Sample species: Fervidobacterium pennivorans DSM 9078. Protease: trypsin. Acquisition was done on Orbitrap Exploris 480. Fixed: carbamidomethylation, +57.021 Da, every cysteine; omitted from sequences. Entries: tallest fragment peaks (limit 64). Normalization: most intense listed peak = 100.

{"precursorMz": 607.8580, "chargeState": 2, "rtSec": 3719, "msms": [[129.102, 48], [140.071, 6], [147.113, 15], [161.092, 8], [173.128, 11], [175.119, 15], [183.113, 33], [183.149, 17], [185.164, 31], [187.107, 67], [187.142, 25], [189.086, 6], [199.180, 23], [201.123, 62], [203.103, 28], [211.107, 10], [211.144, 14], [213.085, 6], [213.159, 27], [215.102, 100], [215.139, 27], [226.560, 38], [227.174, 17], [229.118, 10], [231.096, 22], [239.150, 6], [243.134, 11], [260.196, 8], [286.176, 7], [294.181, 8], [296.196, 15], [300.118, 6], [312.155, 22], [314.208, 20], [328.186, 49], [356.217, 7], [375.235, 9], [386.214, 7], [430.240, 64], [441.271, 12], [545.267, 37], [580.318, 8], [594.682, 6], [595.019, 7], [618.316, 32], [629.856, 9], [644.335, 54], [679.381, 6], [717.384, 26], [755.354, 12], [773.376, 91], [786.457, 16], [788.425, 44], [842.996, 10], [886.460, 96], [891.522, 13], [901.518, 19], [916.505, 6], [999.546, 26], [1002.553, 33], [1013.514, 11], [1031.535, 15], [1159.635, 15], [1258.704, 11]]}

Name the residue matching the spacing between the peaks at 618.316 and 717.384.
A residue mass of 99.068, that of valine (V), matches the observed gap of 99.068.

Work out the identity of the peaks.
175.119: y1+; 185.164: a2+; 213.159: b2+; 296.196: b3-H2O+; 314.208: b3+; 375.235: y3+; 618.316: y6+; 717.384: y7+; 788.425: y8+; 901.518: y9+; 1002.553: y10+

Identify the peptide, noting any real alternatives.
#1 LVTIAVGADSIR, 0.99